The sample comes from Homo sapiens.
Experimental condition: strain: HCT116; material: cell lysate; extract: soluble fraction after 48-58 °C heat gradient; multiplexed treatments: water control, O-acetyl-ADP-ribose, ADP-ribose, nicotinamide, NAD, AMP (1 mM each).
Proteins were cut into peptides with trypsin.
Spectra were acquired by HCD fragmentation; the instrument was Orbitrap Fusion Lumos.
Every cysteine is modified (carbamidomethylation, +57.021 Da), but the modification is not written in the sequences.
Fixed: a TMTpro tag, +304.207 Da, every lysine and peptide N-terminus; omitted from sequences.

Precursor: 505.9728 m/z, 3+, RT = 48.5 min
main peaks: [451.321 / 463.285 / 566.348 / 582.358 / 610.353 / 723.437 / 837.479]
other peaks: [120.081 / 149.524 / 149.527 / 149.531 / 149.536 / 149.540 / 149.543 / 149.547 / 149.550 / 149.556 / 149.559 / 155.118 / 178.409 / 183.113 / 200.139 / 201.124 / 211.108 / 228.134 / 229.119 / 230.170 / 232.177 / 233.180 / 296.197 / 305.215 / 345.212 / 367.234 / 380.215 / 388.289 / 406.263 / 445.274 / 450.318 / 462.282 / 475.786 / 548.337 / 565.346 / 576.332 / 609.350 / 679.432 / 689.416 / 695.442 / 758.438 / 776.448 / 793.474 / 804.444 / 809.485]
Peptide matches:
1) TGFINLDK (99%)
Elemental formula: C57[13C]14H116N12[15N]4O19
Calculated mass: 1514.8954 Da
Intensity explained: 85%
Protein: H/ACA ribonucleoprotein complex subunit DKC1 (DKC1, O60832)
Ion assignments: 120.081 [Imm-F], 200.139 [int. IN-CO], 201.124 [int. LD-CO], 228.134 [int. IN], 229.119 [int. LD], 305.215 [whole tag], 406.263 [b1], 445.274 [b2-H2O], 451.321 [y1], 463.285 [b2], 548.337 [y2-H2O], 566.348 [y2], 582.358 [a3], 610.353 [b3], 679.432 [y3], 695.442 [a4], 723.437 [b4], 776.448 [y4-NH3], 793.474 [y4], 809.485 [a5], 837.479 [b5]